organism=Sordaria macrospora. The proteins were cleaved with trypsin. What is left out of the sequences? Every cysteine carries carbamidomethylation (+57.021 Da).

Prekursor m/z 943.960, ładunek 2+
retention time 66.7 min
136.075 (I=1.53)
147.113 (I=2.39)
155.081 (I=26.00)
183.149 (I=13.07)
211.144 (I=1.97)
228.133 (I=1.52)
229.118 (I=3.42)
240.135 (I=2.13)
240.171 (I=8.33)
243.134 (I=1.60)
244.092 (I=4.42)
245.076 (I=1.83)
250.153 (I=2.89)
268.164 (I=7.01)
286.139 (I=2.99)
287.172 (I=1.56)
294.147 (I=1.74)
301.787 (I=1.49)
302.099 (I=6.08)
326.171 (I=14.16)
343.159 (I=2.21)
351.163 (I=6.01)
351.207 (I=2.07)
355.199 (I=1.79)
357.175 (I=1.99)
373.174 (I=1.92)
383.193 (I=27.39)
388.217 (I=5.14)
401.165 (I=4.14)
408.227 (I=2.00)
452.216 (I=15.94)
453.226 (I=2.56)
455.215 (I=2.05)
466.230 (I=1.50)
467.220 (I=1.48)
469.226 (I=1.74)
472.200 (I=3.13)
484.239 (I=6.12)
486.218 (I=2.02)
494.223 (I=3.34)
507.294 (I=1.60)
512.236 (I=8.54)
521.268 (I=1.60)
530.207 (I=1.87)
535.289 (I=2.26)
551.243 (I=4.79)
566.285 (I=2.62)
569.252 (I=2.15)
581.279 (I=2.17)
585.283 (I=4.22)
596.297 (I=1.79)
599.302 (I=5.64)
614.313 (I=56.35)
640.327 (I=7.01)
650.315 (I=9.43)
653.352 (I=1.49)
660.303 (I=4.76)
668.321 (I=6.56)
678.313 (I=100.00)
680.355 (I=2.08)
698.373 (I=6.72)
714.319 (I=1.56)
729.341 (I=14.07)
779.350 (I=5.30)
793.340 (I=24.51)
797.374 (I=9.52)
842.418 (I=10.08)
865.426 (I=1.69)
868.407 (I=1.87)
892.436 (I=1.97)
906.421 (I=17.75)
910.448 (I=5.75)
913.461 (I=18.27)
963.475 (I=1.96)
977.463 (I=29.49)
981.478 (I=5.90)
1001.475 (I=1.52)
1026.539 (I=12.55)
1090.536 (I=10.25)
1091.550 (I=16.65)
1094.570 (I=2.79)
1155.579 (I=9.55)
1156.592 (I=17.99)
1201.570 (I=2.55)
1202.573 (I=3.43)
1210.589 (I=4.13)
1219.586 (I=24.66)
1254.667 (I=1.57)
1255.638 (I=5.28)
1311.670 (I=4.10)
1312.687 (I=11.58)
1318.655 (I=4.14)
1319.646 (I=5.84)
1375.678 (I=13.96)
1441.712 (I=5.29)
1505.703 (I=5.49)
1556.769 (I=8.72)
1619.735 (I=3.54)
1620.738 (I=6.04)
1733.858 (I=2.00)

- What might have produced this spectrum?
  GPIDEGVELAIDPETGM[+15.9949]K
Conf.: near certain

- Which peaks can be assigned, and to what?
  147.113,y1
155.081,b2
183.149,int. PI-CO
211.144,int. PI
229.118,int. ID
240.171,a3
243.134,int. EL
245.076,int. DE
250.153,b3-H2O
268.164,b3
286.139,int. EGV
287.172,y3-CH4SO
294.147,y2
302.099,int. DEG
326.171,int. PID
351.163,y3
355.199,a4
383.193,b4
388.217,y4-CH4SO
401.165,int. DEGV
452.216,y4
455.215,int. PIDE
484.239,a5
494.223,b5-H2O
512.236,b5
551.243,b6-H2O
569.252,b6
614.313,y6-CH4SO
640.327,a7
650.315,b7-H2O
660.303,y6-H2O
668.321,b7
678.313,y6
729.341,y7-CH4SO
779.350,b8-H2O
793.340,y7
797.374,b8
842.418,y8-CH4SO
892.436,b9-H2O
906.421,y8
910.448,b9
913.461,y9-CH4SO
963.475,b10-H2O
977.463,y9
981.478,b10
1026.539,y10-CH4SO
1090.536,y10
1094.570,b11
1201.570,y11-H2O
1202.573,y11-NH3
1219.586,y11
1311.670,y13-CH4SO
1318.655,y12
1375.678,y13
1619.735,y15
1620.738,y15 13C